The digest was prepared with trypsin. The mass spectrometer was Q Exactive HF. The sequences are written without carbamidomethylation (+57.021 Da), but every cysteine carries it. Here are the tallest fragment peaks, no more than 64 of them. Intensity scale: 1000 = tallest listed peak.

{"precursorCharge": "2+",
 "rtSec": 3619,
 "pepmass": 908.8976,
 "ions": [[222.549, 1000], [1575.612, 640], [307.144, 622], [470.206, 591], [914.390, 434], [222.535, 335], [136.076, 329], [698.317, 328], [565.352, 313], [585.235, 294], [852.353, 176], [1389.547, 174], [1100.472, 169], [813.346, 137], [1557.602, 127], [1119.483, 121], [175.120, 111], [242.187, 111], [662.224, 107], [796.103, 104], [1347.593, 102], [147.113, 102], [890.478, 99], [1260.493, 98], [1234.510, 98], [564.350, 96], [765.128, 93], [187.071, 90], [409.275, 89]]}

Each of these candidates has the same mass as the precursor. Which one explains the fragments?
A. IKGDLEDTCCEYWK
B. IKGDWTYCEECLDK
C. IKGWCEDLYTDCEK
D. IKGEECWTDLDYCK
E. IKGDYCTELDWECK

D, IKGEECWTDLDYCK. Matched b and y fragment ions: 4 for A, 4 for B, 4 for C, 15 for D and 5 for E.

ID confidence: 99%
Explained peaks:
* 136.08 = Y immonium
* 147.11 = y1
* 187.07 = int. GE
* 242.19 = b2
* 307.14 = y2
* 470.21 = y3
* 585.24 = y4
* 698.32 = y5
* 813.35 = y6
* 852.35 = y13++
* 914.39 = y7
* 1100.47 = y8
* 1119.48 = b9
* 1260.49 = y9
* 1347.59 = b11
* 1389.55 = y10
* 1557.60 = y12-H2O
* 1575.61 = y12